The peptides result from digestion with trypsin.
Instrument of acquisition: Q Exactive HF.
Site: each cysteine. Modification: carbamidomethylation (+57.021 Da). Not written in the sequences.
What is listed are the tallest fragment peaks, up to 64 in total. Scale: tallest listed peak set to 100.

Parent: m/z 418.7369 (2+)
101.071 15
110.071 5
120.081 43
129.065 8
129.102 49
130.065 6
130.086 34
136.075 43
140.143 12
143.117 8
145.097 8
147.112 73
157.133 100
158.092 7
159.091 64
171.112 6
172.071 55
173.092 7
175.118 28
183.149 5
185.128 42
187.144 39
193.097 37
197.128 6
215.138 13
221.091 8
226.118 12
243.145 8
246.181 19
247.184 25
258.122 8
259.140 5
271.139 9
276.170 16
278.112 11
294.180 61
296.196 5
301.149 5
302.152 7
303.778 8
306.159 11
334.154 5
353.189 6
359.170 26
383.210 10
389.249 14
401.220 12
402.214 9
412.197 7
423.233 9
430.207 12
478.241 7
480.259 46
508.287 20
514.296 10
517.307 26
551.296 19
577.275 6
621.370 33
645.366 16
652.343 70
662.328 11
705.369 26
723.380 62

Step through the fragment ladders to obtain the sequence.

In neutral form, the 2+ precursor at m/z 418.7369 has a mass of 835.459 Da.

y ions: C-terminus first, starting mass water plus a proton (19.018):
y1 147.112: +128.094 = K
y2 294.180: +147.068 = F
y3 480.259: +186.079 = W
y4 551.296: +71.037 = A
y5 652.343: +101.047 = T
y6 723.380: +71.037 = A
Last y ion to MH+: 113.09 = L/I

Sequence matched: LATAWFK (theoretical mass 835.459 Da). The steps do not tell L from I, so the letters chosen there are not shown by the ladders.

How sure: 0.99
Marked peaks:
* 120.081 = immonium F
* 129.102 = y1-H2O
* 130.086 = y1-NH3
* 145.097 = int(AT-CO)
* 147.112 = y1
* 157.133 = a2
* 159.091 = immonium W
* 173.092 = int(AT)
* 185.128 = b2
* 258.122 = int(AW)
* 276.170 = y2-H2O
* 294.180 = y2
* 306.159 = int(WF-CO)
* 334.154 = int(WF)
* 353.189 = y6-H2O²⁺
* 359.170 = int(TAW)
* 430.207 = int(ATAW)
* 480.259 = y3
* 551.296 = y4
* 652.343 = y5
* 705.369 = y6-H2O
* 723.380 = y6
Probably mixed in: GYGYGLGAGALTR, 3+, precursor 419.22. Ions: y1 175.118, b2 221.091, b3 278.112, y3 389.249, y5 517.307, y7 645.366